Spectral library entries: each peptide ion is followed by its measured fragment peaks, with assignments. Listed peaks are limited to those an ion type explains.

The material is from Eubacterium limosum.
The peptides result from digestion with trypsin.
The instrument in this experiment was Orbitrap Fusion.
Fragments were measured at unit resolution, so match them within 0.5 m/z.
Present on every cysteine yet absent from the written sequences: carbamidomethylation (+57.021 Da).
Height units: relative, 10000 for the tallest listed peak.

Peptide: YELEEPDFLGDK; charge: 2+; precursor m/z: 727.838
265.18; 1549 a2
293.16; 3108 b2
319.15; 595 y3
406.33; 1299 b3
407.32; 408 b3+i
535.39; 1454 b4
536.26; 450 b4+i
579.35; 959 y5
581.89; 1704 y10(2+)
636.33; 657 a5
664.24; 3684 b5
665.29; 1072 b5+i
718.70; 1724 prec-H2O(2+)
791.42; 10000 y7
792.49; 2098 y7+i
920.45; 4199 y8
921.53; 1158 y8+i
1023.53; 414 b8
1049.58; 3413 y9
1050.45; 1075 y9+i
1136.54; 1196 b9
1162.58; 5718 y10
1163.61; 3506 y10+i
ID confidence: firm, 99%

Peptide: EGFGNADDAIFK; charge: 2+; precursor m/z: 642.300
277.23; 656 y2-NH3
294.14; 9077 y2
316.15; 1235 b3-H2O
373.08; 1869 b4-H2O
407.22; 2264 y3
478.29; 2646 y4
487.19; 2976 b5-H2O
505.24; 832 b5
549.39; 3936 y10(2+)
558.17; 4585 b6-H2O
577.70; 809 y11(2+)
593.26; 2450 y5
594.29; 900 y5+i
633.43; 10000 prec-H2O(2+)
708.32; 7119 y6
709.34; 2076 y6+i
779.31; 8130 y7
780.26; 3979 y7+i
788.27; 1315 b8-H2O
859.30; 3528 b9-H2O
876.28; 647 y8-NH3
893.42; 2671 y8
894.38; 1323 y8+i
950.39; 4219 y9
951.39; 1786 y9+i
972.34; 3110 b10-H2O
990.36; 1157 b10
1119.46; 1494 b11-H2O
1120.54; 963 b11-H2O+i
ID confidence: firm, 99%

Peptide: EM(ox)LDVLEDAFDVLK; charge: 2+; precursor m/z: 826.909
259.07; 783 b2-H2O
277.07; 568 b2
372.07; 1117 b3-H2O
474.23; 1151 y4
487.19; 5103 b4-H2O
586.27; 3889 b5-H2O
604.36; 823 b5 or y5-NH3
621.40; 795 y5
692.29; 988 y6
699.37; 1537 b6-H2O
700.38; 562 b6-H2O+i
717.41; 1161 b6
807.50; 4211 y7
808.41; 1315 y7+i
817.68; 907 prec-H2O(2+)
846.37; 452 b7
936.42; 4529 y8
937.35; 2505 y8+i
1049.48; 10000 y9
1050.44; 4084 y9+i
1148.49; 1531 y10
1149.57; 773 y10+i
1161.38; 1154 b10-H2O
1263.62; 1587 y11
1264.58; 416 y11+i
1375.67; 1307 b12-H2O
1376.66; 1857 y12
1377.78; 1068 y12+i
1393.59; 428 b12
1488.58; 638 b13-H2O
ID confidence: firm, 99%

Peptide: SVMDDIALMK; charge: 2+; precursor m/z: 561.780
159.07; 373 a2
187.08; 1642 b2
278.17; 662 y2
318.28; 346 b3
391.27; 482 y3
433.23; 304 b4
462.39; 797 y4
463.40; 129 y4+i
468.95; 3452 y8(2+)
552.63; 873 prec-H2O(2+)
575.45; 316 y5
576.48; 135 y5+i
643.23; 248 b6-H2O
661.34; 403 b6
690.41; 452 y6
691.40; 211 y6+i
714.45; 297 b7-H2O
715.57; 116 b7-H2O+i
805.46; 2186 y7
806.46; 874 y7+i
845.55; 613 b8
846.48; 175 b8+i
936.52; 10000 y8
937.45; 5005 y8+i
958.49; 330 b9-H2O
976.47; 414 b9
977.46; 157 b9+i
ID confidence: firm, 99%